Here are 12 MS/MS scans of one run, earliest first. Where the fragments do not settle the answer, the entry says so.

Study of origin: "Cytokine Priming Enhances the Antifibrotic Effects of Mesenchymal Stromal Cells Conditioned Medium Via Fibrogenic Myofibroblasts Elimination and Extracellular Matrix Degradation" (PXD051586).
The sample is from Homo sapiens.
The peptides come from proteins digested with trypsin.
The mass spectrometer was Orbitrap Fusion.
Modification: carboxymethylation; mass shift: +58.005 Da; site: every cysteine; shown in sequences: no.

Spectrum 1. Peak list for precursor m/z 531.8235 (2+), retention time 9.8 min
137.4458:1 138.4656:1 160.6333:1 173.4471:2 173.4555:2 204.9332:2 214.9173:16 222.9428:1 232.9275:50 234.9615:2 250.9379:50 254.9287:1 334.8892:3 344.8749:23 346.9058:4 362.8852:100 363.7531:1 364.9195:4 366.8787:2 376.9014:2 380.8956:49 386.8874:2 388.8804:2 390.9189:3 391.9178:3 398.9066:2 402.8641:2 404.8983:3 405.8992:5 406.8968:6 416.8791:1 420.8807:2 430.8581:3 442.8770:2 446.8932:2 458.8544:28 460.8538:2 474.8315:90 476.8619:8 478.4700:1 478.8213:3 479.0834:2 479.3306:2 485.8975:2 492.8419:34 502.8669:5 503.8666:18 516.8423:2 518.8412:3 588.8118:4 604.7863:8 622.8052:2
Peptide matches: none found

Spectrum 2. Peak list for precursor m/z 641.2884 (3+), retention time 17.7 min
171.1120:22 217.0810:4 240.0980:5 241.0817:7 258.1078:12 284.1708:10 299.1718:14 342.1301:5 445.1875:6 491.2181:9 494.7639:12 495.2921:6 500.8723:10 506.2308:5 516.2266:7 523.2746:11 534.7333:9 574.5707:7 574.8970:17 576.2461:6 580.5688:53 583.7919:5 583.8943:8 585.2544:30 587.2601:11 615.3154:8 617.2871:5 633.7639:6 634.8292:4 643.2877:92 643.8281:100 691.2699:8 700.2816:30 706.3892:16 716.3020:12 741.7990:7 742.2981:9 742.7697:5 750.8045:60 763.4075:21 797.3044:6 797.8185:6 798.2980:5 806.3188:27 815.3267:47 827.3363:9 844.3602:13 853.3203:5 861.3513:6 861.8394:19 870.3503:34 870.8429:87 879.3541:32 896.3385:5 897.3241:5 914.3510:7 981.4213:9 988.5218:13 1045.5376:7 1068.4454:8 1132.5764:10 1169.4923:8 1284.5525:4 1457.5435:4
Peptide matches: no confident match

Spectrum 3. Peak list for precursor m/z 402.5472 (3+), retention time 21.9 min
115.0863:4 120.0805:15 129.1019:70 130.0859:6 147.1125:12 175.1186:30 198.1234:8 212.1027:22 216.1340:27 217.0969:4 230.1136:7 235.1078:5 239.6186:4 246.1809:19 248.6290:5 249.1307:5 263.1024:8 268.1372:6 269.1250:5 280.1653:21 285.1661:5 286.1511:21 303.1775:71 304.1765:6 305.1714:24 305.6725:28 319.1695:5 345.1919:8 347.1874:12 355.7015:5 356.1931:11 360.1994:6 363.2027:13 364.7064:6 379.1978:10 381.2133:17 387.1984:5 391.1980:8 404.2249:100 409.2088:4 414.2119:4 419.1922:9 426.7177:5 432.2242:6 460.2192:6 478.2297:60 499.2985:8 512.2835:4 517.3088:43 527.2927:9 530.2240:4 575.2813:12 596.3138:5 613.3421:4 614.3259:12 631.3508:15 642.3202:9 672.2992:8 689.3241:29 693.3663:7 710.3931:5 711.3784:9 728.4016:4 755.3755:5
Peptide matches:
  NKFDPSLTQR 80%
  anything else 20%
Assigned peaks:
120.0805	imm(F)
175.1186	y1
285.1661	y2-H2O
286.1511	y2-NH3
303.1775	y2
387.1984	y3-NH3
391.1980	int KFD
404.2249	y3
499.2985	y4-H2O
517.3088	y4
672.2992	b6-NH3
689.3241	b6

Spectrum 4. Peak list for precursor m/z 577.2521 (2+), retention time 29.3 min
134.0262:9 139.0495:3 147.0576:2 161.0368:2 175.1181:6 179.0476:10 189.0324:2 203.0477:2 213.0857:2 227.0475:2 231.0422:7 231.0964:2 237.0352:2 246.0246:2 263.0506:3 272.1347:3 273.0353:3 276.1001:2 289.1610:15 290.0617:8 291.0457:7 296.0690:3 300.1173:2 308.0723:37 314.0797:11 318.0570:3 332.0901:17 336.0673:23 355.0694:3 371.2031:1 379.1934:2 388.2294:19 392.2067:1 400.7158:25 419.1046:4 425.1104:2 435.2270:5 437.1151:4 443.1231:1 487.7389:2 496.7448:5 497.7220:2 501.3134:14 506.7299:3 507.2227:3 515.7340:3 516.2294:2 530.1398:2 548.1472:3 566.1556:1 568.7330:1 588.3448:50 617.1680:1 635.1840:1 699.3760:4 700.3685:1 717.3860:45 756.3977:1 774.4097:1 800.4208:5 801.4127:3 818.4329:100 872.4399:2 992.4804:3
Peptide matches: no confident match

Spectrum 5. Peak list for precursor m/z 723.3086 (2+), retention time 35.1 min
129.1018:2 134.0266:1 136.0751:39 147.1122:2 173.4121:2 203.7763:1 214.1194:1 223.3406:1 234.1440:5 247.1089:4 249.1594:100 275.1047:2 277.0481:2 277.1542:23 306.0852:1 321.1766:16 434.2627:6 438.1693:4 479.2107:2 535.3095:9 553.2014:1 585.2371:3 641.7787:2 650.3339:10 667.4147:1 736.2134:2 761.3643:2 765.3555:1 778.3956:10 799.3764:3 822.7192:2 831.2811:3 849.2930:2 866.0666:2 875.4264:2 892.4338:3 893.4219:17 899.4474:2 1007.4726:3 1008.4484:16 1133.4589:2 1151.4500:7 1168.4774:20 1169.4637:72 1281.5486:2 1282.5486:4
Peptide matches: no reliable match
Several fragments fit a peptide of similar m/z: YICDNQDTISSK (2+), giving y1 147.1122, y2 234.1440, b2 277.1542, y3 321.1766, y4 434.2627, b3 438.1693, y5 535.3095, y6 650.3339, y7 778.3956, y8 892.4338, y10 1168.4774

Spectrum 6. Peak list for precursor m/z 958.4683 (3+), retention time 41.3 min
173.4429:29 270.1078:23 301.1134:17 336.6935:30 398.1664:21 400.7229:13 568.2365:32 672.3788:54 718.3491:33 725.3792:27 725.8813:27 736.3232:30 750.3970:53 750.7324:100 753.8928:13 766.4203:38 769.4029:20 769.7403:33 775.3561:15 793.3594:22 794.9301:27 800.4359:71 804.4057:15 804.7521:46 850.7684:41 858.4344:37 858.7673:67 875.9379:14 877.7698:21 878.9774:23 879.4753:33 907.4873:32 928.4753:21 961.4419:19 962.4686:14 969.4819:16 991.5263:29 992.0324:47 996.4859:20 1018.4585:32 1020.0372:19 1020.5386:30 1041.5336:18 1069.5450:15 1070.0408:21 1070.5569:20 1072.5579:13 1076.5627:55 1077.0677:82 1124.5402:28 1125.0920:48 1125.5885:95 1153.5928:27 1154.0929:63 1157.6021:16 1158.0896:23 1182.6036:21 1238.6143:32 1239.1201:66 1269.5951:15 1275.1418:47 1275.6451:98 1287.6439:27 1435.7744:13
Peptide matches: unassigned

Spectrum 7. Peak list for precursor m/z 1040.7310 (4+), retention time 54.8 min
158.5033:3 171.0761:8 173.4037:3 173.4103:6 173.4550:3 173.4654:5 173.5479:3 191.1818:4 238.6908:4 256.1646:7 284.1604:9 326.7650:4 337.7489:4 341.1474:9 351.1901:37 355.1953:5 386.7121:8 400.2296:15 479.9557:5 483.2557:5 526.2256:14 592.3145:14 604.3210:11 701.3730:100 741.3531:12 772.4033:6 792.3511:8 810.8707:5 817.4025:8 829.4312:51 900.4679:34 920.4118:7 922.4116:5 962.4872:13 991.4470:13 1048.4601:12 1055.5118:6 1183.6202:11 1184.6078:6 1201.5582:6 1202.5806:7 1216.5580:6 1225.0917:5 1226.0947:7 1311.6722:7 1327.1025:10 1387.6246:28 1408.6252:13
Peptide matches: no reliable match

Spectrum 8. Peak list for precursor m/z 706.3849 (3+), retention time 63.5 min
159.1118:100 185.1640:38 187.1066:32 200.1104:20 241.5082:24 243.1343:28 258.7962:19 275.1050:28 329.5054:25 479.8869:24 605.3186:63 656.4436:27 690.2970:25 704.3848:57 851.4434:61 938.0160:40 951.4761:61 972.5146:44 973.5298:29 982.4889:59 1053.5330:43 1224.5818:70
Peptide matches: unassigned

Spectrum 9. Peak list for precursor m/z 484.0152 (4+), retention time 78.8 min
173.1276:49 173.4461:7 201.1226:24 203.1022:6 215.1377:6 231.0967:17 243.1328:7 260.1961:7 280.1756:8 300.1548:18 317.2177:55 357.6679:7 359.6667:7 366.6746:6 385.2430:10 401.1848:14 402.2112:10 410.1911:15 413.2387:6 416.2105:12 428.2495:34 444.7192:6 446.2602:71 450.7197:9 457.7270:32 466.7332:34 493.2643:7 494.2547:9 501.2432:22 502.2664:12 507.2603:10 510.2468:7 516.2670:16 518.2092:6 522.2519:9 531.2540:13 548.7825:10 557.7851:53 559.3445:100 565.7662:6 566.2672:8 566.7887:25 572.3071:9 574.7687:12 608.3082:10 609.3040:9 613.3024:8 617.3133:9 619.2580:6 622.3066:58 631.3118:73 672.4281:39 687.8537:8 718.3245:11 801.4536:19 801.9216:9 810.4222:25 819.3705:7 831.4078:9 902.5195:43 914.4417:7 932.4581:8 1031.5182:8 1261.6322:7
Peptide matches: unknown

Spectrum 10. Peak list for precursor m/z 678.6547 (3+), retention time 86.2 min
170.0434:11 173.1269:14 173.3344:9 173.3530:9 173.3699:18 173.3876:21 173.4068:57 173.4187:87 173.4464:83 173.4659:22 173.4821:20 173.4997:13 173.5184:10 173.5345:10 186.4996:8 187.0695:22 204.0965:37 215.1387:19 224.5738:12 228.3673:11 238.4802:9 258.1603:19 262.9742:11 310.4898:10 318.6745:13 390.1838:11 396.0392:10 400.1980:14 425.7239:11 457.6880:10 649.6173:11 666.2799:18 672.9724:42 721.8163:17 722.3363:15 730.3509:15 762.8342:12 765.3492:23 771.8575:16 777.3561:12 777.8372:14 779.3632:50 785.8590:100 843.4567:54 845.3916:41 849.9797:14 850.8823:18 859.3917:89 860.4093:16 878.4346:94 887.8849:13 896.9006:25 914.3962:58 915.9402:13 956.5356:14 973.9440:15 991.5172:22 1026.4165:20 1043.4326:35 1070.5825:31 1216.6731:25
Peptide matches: no peptide assigned

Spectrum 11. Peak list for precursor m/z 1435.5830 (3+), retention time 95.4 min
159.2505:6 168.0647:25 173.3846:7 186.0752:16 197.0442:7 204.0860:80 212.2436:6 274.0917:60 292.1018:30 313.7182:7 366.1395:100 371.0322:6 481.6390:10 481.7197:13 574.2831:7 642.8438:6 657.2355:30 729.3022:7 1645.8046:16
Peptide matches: no reliable match

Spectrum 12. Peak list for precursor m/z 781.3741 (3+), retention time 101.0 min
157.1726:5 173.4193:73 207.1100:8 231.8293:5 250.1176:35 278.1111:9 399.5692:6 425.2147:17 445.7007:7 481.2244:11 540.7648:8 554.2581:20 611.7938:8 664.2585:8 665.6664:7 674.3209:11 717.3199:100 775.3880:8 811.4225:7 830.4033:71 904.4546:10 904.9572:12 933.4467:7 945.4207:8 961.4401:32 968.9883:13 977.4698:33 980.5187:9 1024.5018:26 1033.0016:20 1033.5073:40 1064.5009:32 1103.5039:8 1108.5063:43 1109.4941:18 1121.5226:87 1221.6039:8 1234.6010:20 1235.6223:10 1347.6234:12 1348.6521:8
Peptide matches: no reliable match